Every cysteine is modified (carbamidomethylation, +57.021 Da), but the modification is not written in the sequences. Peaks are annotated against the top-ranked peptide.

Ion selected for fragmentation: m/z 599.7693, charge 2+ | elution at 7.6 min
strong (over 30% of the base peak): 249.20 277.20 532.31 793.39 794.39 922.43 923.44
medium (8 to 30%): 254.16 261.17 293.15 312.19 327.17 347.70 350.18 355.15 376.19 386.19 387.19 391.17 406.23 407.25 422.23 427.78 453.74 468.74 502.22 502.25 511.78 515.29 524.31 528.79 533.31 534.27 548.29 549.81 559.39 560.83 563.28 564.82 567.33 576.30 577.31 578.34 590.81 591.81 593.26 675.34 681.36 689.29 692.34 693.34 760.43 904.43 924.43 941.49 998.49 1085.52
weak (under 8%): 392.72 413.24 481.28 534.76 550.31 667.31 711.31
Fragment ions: y8 = 922.43; y5 = 532.31; y8 isotope = 923.44; y7 = 793.39; a2 = 249.20; b2 = 277.20; y8-H2O = 904.43; y5 isotope = 533.31; y6 = 692.34; y2 = 261.17; y9 = 1085.52; y5-NH3 = 515.29; precursor-H2O++ = 590.81; y6-NH3 = 675.34; b3 = 406.23; b5 = 667.31
Proposed peptide: LYETCPSSNK
Estimated confidence: 0.90
Alternative assignments: n/a
Modifications: only the fixed ones | Monoisotopic mass: 1197.5336 Da | Precursor mass error: -8.0 ppm | Explained intensity: 48% | Cleavages seen: 6 of 9 | Species: Saccharomyces cerevisiae | Order not shown by the fragments: P6-S8, N9-K10

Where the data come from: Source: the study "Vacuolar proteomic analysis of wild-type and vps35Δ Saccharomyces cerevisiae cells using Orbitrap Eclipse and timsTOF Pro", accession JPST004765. The sample comes from Saccharomyces cerevisiae. Experimental condition: strain: BY4741; material: isolated vacuoles; genotype: wild type; time: stationary phase. Digest: trypsin. Fragment masses are of low resolution, good to about 0.5 m/z.